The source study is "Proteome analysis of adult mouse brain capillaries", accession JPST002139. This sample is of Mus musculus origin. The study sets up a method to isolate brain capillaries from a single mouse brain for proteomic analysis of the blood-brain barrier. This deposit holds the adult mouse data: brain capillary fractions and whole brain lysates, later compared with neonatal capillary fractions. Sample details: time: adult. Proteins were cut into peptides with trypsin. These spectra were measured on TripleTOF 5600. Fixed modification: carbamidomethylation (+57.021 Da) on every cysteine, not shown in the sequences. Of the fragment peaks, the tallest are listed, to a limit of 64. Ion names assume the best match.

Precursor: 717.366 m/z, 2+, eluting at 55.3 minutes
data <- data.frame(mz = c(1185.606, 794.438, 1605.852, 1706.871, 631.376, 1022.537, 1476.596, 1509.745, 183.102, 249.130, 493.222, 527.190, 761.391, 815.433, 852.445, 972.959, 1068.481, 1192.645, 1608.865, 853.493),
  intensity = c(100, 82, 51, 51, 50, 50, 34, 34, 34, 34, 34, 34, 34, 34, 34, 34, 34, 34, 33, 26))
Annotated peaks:
- 631.376: y6
- 794.438: y7
- 1022.537: y9
- 1185.606: y10
Leading candidate: FTYDLYLVTNGK - 90%
PTMs: none | Chemical formula: C68H100N14O20 | Share of listed intensity explained: 33% | Measured neutral mass: 1432.717 Da | Stretches of unproven order: F1-T2, D4-L5, L7-K12